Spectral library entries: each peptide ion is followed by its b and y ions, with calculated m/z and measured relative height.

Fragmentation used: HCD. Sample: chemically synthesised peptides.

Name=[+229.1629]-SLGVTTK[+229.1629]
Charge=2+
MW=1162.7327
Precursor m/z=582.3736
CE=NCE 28
# mass,RA,Ion
317.202,67,b_1
376.276,42,y_1
430.286,88,b_2
477.323,28,y_2
487.308,42,b_3
578.371,84,y_3
586.376,100,b_4
677.440,22,y_4
687.424,28,b_5
734.461,88,y_5
788.472,16,b_6
847.545,49,y_6

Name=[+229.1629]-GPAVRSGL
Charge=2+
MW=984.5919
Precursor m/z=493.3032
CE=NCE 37
# mass,RA,Ion
132.102,27,y_1
189.123,33,y_2
276.155,15,y_3
287.192,39,b_1
350.211,6,y_7^2
355.729,69,b_5^2
384.244,4,b_2
399.245,10,b_6^2
427.756,19,b_7^2
432.257,8,y_4
455.282,100,b_3
531.325,5,y_5
554.350,62,b_4
602.362,5,y_6
699.415,28,y_7

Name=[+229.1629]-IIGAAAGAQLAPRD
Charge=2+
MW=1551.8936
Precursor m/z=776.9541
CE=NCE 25
# mass,RA,Ion
343.254,100,b_1
387.199,41,y_3
456.338,70,b_2
458.236,15,y_4
513.360,13,b_3
571.320,11,y_5
584.397,19,b_4
655.434,17,b_5
710.435,60,b_13^2
726.471,17,b_6
770.416,9,y_7
827.437,27,y_8
854.530,9,b_8
898.474,22,y_9
969.511,20,y_10
1040.548,11,y_11
1095.672,19,b_10
1097.570,53,y_12
1166.709,30,b_11
1210.654,77,y_13

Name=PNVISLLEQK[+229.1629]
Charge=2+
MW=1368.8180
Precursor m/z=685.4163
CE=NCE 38
# mass,RA,Ion
212.103,100,b_2
311.171,71,b_3
376.276,62,y_1
424.255,8,b_4
504.334,25,y_2
511.287,5,b_5
633.377,32,y_3
746.461,25,y_4
859.545,9,y_5
946.577,17,y_6
1059.661,4,y_7

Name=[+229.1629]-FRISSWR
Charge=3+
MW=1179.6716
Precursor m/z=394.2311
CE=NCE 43
# mass,RA,Ion
175.119,100,y_1
267.173,28,b_2^2
323.716,2,b_3^2
361.198,26,y_2
367.232,6,b_4^2
377.239,45,b_1
402.727,6,y_6^2
410.748,5,b_5^2
448.230,28,y_3
533.340,2,b_2
535.262,66,y_4
648.346,25,y_5

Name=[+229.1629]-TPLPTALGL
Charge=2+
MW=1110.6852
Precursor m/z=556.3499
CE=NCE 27
# mass,RA,Ion
132.102,5,y_1
189.123,22,y_2
302.207,12,y_3
331.218,4,b_1
373.245,3,y_4
541.355,37,b_3
571.345,7,y_6
739.455,17,b_5
810.492,100,b_6
923.576,14,b_7
980.598,9,b_8

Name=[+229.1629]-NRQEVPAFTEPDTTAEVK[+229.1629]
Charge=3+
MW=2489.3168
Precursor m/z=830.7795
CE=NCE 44
# mass,RA,Ion
250.661,14,b_2^2
314.690,13,b_3^2
344.213,16,b_1
376.276,100,y_1
379.211,74,b_4^2
428.746,24,b_5^2
475.344,61,y_2
477.272,53,b_6^2
500.314,30,b_2
512.790,39,b_7^2
604.387,31,y_3
675.424,29,y_4
757.415,68,b_4
776.472,15,y_5
856.484,20,b_5
877.519,10,y_6
953.537,4,b_6
992.546,5,y_7
1024.574,20,b_7
1089.599,6,y_8
1171.642,5,b_8
1401.732,4,b_10

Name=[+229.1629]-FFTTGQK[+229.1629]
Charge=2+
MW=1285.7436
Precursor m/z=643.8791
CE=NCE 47
# mass,RA,Ion
376.276,45,y_1
377.239,100,b_1
504.334,10,y_2
524.307,35,b_2
561.356,22,y_3
625.355,15,b_3
662.403,12,y_4
726.402,5,b_4
763.451,6,y_5
783.424,4,b_5
910.520,4,y_6

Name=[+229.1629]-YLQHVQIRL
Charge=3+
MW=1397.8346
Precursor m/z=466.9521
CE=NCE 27
# mass,RA,Ion
383.240,29,y_6^2
386.221,86,b_4^2
393.234,7,b_1
401.287,14,y_3
435.755,29,b_5^2
447.269,7,y_7^2
499.785,7,b_6^2
506.318,29,b_2
529.346,93,y_4
628.414,71,y_5
634.376,100,b_3
765.473,14,y_6
771.435,14,b_4

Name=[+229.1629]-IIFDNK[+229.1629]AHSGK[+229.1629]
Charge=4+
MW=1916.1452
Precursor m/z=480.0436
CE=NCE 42
# mass,RA,Ion
329.198,11,y_4^2
343.254,46,b_1
376.276,19,y_1
400.580,2,y_7^3
433.297,49,y_2
456.338,53,b_2
520.329,100,y_3
543.345,6,y_6^2
595.371,59,b_6^2
600.367,3,y_7^2
603.407,16,b_3
630.889,26,b_7^2
657.388,17,y_4
657.880,3,y_8^2
718.434,41,b_4
728.425,5,y_5
731.414,3,y_9^2
832.477,8,b_5

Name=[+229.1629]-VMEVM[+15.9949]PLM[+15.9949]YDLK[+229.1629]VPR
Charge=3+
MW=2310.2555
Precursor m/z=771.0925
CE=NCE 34
# mass,RA,Ion
175.119,10,y_1
272.172,27,y_2
329.239,40,b_1
364.753,3,y_4^2
371.240,7,y_3
421.295,100,y_5^2
460.279,10,b_2
478.808,7,y_6^2
560.340,10,y_7^2
589.322,27,b_3
688.390,27,b_4
690.400,3,y_9^2
738.926,20,y_10^2
835.426,20,b_5
841.582,7,y_5
1045.562,13,b_7
1119.672,7,y_7